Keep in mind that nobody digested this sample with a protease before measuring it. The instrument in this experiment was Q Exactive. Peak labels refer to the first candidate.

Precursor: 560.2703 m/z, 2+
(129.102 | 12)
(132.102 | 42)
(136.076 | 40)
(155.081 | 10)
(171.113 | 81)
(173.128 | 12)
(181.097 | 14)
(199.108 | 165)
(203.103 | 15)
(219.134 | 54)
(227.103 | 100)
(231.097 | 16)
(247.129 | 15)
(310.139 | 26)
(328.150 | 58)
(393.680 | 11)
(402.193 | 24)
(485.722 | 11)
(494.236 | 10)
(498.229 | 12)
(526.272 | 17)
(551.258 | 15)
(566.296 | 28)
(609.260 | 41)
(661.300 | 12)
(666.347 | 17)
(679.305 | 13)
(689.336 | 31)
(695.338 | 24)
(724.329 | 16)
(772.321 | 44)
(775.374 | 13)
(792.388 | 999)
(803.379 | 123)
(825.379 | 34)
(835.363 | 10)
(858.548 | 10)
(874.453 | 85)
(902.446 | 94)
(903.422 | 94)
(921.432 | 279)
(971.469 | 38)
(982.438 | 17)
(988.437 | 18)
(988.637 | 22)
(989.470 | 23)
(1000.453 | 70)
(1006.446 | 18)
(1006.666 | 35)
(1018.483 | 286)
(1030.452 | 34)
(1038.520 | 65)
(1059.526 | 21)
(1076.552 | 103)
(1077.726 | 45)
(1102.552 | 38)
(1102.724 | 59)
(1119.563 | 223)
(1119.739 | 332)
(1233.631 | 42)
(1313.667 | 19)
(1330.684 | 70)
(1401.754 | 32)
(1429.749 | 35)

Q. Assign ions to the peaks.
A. 132.102 -> y1 | 136.076 -> Imm-Y | 171.113 -> a2 | 181.097 -> b2-18 | 199.108 -> b2 | 227.103 -> PE internal | 310.139 -> b3-18 | 328.150 -> b3 | 485.722 -> b8-18^2 | 498.229 -> PERD internal | 566.296 -> y4 | 695.338 -> y5 | 724.329 -> PEPERD internal | 792.388 -> y6 | 825.379 -> b7 | 903.422 -> y7-18 | 921.432 -> y7 | 988.437 -> b8 | 1018.483 -> y8

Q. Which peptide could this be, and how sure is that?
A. TPEPERDYL (99%)

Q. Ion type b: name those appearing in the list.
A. b2, b3, b7 and b8.

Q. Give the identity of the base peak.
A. That's y6 at m/z 792.388, in other words the last 6 residues (PERDYL), charge 1+.

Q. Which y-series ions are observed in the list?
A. y1, y4, y5, y6, y7 and y8.